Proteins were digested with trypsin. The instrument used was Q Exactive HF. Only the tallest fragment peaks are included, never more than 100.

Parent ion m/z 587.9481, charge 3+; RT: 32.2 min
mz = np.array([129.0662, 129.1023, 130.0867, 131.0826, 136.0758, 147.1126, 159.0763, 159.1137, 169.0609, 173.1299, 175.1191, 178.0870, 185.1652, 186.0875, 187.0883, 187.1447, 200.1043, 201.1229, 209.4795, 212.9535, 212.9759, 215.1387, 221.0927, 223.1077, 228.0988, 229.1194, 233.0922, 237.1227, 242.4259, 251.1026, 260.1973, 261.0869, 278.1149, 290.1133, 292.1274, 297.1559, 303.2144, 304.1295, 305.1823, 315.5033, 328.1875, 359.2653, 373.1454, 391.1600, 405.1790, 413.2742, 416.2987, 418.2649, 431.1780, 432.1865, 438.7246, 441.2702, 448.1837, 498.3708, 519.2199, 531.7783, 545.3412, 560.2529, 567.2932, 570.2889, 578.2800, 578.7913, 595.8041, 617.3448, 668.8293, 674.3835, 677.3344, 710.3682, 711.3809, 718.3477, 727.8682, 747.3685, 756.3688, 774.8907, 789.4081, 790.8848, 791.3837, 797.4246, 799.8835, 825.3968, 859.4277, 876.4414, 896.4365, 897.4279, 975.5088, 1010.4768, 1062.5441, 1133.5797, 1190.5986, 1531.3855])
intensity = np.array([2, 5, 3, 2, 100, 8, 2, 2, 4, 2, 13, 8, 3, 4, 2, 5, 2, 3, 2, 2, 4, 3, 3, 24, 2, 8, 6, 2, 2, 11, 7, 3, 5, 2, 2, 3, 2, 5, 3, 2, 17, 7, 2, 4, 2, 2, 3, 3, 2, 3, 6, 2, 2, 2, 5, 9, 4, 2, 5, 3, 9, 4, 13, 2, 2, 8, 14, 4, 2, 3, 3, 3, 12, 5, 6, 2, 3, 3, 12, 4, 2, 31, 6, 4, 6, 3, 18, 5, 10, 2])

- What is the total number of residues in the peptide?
  The peptide has 16 residues.

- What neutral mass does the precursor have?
  Result 1760.822 Da; calc: (m/z − 1.00728) × 3.

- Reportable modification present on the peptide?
  None.

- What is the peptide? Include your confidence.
  1. YSGTYGASVSDEELKR: 99%

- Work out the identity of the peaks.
  136.0758,imm. Y
876.4414,y7
223.1077,a2
1062.5441,y9
677.3344,y12^2
175.1191,y1
595.8041,y11^2
799.8835,y15^2
756.3688,y14^2
251.1026,b2
1190.5986,y11
531.7783,y9^2
674.3835,y5
975.5088,y8
789.4081,y6
438.7246,y7^2
233.0922,b2-H2O
567.2932,y10^2
1133.5797,y10
391.1600,b4-H2O
545.3412,y4
747.3685,y14-H2O^2
791.3837,y15-H2O^2 13C
221.0927,int YG
416.2987,y3
668.8293,y12-NH3^2
790.8848,y15-H2O^2
290.1133,b3-H2O
292.1274,int YGA
159.0763,int GT
431.1780,int VSDE
303.2144,y2
131.0826,int GT-CO
129.0662,int GA

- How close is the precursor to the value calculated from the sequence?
  The calculated m/z is 587.9478, so the error is +0.4 ppm.

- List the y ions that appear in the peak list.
  y1, y2, y3, y4, y5, y6, y7, y8, y9, y10, y11, y12, y14 and y15.

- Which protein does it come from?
  MICOS complex subunit MIC19 (CHCHD3, Q5E9D3), residues 49 to 64.